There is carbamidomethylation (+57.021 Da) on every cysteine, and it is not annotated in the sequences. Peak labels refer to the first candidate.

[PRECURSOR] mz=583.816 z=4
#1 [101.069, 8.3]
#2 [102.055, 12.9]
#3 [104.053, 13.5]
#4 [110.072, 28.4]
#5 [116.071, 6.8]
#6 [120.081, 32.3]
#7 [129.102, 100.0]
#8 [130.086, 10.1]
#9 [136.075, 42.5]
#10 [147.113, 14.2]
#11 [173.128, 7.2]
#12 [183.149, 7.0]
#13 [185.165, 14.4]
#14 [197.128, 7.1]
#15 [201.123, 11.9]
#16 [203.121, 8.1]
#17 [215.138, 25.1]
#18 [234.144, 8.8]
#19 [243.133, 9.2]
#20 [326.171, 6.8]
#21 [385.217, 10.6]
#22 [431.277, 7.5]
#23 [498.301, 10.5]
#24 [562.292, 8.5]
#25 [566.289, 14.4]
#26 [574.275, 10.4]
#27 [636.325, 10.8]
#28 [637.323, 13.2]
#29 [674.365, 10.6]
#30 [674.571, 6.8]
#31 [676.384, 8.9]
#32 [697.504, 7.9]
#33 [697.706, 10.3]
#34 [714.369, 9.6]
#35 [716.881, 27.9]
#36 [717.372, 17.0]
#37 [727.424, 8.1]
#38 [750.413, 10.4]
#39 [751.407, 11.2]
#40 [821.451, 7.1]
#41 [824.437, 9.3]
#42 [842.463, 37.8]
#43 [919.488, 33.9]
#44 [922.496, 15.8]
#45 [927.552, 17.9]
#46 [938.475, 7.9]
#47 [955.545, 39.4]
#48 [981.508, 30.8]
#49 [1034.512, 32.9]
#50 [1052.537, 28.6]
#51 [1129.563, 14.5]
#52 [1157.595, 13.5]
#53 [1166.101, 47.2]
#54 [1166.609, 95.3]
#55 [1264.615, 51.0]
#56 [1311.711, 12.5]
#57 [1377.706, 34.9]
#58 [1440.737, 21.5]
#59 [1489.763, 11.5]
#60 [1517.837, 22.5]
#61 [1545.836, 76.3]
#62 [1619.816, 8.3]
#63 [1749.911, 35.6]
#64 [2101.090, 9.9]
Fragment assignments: 147.113 [y1 +K] | 234.144 [y2 +S] | 919.488 [y8] | 1034.512 [y9 +D] | 1264.615 [y11 +VM] | 1377.706 [y12 +L] | 574.275 [y15+++ +DDI] | 697.706 [y18+++ +KLE] | 727.424 [b6] | 842.463 [b7 +D] | 955.545 [b8 +I] | 129.102 [y1-H2O] | 130.086 [y1-NH3] | 824.437 [b7-H2O] | 927.552 [a8] | 101.069 [imm. Q] | 102.055 [imm. E] | 104.053 [imm. M]
Suggested sequence: IKKLEDDILVMDDQNSKLSK
Match probability: 0.99
Theoretical neutral mass: 2331.2356 Da; Explained intensity: 35%; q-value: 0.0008; Protein match: Myosin-11 (Myh11, O08638); Location: 980-999; Precursor neutral mass: 2331.235 Da

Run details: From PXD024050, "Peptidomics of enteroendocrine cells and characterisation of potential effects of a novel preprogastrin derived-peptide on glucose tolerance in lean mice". The sample under study is from Mus musculus. The peptides were not produced by a protease digestion step. The measurements were made on Q Exactive.